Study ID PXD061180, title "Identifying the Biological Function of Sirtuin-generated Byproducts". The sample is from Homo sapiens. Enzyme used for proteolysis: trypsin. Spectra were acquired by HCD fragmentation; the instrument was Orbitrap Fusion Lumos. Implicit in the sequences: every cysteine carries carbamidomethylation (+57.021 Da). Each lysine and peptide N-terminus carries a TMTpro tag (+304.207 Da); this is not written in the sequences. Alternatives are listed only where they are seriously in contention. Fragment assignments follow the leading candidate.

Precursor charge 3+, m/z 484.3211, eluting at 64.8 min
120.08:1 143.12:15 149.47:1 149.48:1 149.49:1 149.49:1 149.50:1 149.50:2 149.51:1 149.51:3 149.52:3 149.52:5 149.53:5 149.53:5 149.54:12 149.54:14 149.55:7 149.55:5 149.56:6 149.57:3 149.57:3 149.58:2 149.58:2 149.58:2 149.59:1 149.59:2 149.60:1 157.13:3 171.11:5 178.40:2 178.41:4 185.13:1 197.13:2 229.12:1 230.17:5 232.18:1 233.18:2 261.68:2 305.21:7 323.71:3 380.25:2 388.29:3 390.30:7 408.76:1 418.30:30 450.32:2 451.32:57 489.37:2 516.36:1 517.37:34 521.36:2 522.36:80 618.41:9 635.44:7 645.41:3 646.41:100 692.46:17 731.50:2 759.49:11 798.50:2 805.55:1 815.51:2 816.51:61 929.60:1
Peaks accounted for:
m/z 451.32: y1
m/z 522.36: y2
m/z 261.68: y2++
m/z 635.44: y3
m/z 692.46: y4
m/z 805.55: y5
m/z 418.30: b1
m/z 517.37: b2
m/z 646.41: b3
m/z 759.49: b4
m/z 816.51: b5
m/z 929.60: b6
m/z 798.50: b5-H2O
m/z 390.30: a1
m/z 489.37: a2
m/z 618.41: a3
m/z 731.50: a4
m/z 143.12: internal IG-CO
m/z 157.13: internal LA-CO
m/z 171.11: internal IG
m/z 185.13: internal LA
m/z 229.12: internal VE
m/z 305.21: intact tag
Putative peptide: LVEIGLAK
Match probability: 0.99
Monoisotopic mass: 1449.9416 Da | Intensity explained: 78% | Protein's organism: Homo sapiens | Measured neutral mass: 1449.941 Da | Stretches of unproven order: none